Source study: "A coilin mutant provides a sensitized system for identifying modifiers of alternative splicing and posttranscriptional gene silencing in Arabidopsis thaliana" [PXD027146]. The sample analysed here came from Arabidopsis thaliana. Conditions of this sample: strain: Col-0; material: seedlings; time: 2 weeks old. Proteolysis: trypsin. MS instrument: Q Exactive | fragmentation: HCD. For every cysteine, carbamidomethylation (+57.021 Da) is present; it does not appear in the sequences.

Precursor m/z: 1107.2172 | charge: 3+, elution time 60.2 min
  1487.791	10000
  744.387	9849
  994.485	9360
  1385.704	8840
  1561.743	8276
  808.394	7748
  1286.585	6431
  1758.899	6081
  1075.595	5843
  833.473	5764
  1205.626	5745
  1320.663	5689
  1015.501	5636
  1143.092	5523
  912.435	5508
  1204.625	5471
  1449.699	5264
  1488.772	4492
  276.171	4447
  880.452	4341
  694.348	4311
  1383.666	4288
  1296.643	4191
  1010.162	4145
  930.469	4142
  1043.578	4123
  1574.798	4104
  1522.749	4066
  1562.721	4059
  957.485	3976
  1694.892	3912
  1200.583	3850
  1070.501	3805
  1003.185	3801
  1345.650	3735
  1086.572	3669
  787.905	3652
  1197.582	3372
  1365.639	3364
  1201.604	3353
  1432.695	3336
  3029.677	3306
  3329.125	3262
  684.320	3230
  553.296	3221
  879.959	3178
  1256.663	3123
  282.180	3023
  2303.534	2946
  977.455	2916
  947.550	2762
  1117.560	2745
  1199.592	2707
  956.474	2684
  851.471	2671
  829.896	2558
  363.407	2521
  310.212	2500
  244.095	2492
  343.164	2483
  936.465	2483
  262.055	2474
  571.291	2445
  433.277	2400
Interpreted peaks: b2 = 276.171, internal-PLA = 282.180, internal-PLV = 310.212, internal-PLVEN = 553.296, y6 = 694.348, y7 = 808.394, b16++ = 829.896, y15++ = 879.959, y8-NH3 = 977.455, y8 = 994.485, y28+++ = 1015.501, b11 = 1117.560, y11-CH4SO = 1256.663, y11 = 1320.663, b13 = 1345.650, y12-CH4SO = 1385.704, b14 = 1432.695, y12 = 1449.699, y28++ = 1522.749, b15 = 1561.743, y15 = 1758.899
Rank 1: FKPLAGTDEASLDSEPLVENVLWNGNM[Oxidation]TKK - 90%
Mods: oxidation on M27; Formula: C146H231N37O49S; Protein: Coilin (COIL, Q8RWK8)